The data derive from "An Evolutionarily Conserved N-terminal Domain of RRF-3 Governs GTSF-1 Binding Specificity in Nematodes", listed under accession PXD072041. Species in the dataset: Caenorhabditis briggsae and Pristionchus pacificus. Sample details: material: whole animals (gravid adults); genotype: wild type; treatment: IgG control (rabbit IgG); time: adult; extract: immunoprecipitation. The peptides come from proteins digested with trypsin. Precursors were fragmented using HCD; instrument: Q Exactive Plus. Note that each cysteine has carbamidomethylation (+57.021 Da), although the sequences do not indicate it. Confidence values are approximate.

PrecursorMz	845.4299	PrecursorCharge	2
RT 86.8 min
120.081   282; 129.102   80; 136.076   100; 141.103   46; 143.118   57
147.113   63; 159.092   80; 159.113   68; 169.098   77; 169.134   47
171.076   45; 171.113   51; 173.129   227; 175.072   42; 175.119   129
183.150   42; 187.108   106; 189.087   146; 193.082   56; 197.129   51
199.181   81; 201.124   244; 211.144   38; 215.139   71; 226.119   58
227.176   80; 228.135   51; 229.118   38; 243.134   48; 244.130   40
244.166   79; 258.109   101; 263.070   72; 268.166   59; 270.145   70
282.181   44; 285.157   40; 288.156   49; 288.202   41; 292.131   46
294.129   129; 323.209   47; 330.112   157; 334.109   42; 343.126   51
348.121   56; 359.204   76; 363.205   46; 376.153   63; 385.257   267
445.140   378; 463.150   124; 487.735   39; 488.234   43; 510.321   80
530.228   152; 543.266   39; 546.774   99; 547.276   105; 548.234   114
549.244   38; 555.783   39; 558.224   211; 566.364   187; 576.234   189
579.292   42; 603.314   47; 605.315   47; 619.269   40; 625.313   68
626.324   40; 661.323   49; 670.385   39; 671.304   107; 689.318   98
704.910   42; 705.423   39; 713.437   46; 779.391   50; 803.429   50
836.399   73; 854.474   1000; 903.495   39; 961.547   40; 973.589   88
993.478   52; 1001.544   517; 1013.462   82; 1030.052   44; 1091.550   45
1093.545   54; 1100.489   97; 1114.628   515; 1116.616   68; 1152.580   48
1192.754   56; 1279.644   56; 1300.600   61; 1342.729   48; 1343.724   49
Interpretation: EAM(+15.99)DILFPSGIDPIR (prob. 0.99)
Modifications: oxidation on M3
Calculated monoisotopic mass: 1688.8444 Da
Error: +0.5 ppm
Backbone bonds with an ion: 9 of 14
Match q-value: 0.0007
Peak labels: 175.119 -> y1, 288.202 -> y2, 385.257 -> y3, 670.385 -> y6, 854.474 -> y8, 1001.544 -> y9, 1114.628 -> y10, 1342.729 -> y12, 348.121 -> b3, 463.150 -> b4, 576.234 -> b5, 689.318 -> b6, 330.112 -> b3-H2O, 445.140 -> b4-H2O, 558.224 -> b5-H2O, 671.304 -> b6-H2O, 661.323 -> a6, 143.118 -> int. GI-CO, 171.113 -> int. GI, 183.150 -> int. PI-CO, 199.181 -> int. IL-CO, 201.124 -> int. DI-CO, 211.144 -> int. PI, 227.176 -> int. IL, 229.118 -> int. DI, 263.070 -> int. M(+15.99)D, 334.109 -> int. AM(+15.99)D, 376.153 -> int. M(+15.99)DI, 120.081 -> imm F, 1343.724 -> y12 isotope